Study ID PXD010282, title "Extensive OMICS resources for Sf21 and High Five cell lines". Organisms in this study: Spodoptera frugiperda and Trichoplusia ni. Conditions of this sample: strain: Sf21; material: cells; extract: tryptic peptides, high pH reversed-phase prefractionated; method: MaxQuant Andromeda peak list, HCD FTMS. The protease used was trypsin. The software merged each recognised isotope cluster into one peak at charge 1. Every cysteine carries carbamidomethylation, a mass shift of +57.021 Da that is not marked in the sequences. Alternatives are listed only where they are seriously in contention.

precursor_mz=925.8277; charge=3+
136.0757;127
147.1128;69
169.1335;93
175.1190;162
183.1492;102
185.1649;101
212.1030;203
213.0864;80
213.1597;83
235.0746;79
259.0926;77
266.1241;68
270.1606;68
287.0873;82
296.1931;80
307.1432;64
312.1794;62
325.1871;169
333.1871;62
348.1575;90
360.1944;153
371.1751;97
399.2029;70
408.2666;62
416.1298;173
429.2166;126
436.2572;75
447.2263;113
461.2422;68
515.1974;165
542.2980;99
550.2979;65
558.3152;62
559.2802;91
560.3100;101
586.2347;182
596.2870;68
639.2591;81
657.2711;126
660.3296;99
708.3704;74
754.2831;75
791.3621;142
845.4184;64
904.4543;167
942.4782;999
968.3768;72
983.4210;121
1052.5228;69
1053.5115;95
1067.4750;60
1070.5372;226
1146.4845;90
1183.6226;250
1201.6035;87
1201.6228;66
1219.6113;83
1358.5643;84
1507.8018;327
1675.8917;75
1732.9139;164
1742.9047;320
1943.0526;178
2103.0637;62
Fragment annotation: 175.1190 [y1], 185.1649 [a2], 212.1030 [int. PN], 213.1597 [b2], 235.0746 [int. M[+15.9949]S], 312.1794 [y2], 325.1871 [int. PNI], 348.1575 [int. M[+15.9949]SL], 360.1944 [b3], 371.1751 [int. LCP], 429.2166 [b4-H2O], 436.2572 [int. PIGPA], 447.2263 [b4], 461.2422 [int. M[+15.9949]SLL], 542.2980 [b5-H2O], 558.3152 [y4], 560.3100 [b5], 845.4184 [y7], 942.4782 [y8], 1052.5228 [y9-H2O], 1053.5115 [y9-NH3], 1070.5372 [y9], 1183.6226 [y10], 1507.8018 [y13], 1675.8917 [y15], 1732.9139 [y16], 1943.0526 [y18], 2103.0637 [y19]
First choice: IVM[+15.9949]SLLCPIGPAPNILQPSAEFVHR
Posterior probability: 0.99
Runners-up: none in contention
Precursor mass error: +0.0 ppm
Share of listed intensity explained: 55%
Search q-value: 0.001
Neutral mass: 2774.461 Da